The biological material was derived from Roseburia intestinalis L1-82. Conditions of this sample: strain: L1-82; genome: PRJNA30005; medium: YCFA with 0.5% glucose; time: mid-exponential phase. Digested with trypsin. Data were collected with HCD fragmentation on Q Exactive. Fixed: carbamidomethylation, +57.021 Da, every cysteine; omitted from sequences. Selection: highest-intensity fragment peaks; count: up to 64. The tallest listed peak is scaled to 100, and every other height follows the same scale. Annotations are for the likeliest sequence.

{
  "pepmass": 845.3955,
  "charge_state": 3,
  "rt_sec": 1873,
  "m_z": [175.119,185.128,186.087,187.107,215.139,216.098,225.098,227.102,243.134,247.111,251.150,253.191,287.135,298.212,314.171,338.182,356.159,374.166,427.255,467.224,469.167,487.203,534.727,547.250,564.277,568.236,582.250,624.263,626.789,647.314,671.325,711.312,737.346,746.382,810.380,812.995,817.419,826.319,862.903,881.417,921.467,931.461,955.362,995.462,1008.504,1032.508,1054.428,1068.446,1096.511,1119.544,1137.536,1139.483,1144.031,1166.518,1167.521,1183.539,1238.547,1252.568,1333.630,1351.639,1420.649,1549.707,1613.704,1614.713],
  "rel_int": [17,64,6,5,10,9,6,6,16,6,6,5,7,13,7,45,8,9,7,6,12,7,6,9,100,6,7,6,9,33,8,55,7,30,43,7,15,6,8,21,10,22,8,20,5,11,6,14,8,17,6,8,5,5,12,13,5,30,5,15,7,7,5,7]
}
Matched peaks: y1 (175.119), y2 (338.182), y3 (467.224), y4 (564.277), y5 (711.312), y5++ (356.159), y6 (810.380), y7 (881.417), y8 (995.462), y9 (1096.511), y10 (1183.539), y14 (1613.704), b2 (185.128), b3 (298.212), b4 (427.255), b6 (671.325), b8 (921.467), b9 (1008.504), b10 (1137.536), b11 (1252.568), b11++ (626.789), b12 (1351.639), b16++ (862.903), y4-NH3 (547.250), y5-CH4SO (647.314), y6-CH4SO (746.382), y7-CH4SO (817.419), y8-CH4SO (931.461), y9-CH4SO (1032.508), y10-CH4SO (1119.544), y10-NH3 (1166.518), y14-CH4SO (1549.707), b12-H2O (1333.630), b13-H2O (1420.649), NA internal (186.087), VS internal (187.107), LE-CO internal (215.139), TN internal (216.098), HS internal (225.098), PE internal (227.102), LE internal (243.134), VM[+15.9949] internal (247.111), IH internal (251.150), TNA internal (287.135), ALE internal (314.171), STNA internal (374.166), HSED internal (469.167), LEED internal (487.203), y14 isotope (1614.713)
Possible identities:
1. LALEEDIHSEDVSTNAVM[+15.9949]PEYR (confidence 99%)
Mods: oxidation on M18; Calculated mass: 2533.1642 Da; Error: +0.2 ppm; Explained intensity: 88%; Cleavages seen: 18 of 21; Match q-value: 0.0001; Organism: Roseburia intestinalis; Precursor neutral mass: 2533.165 Da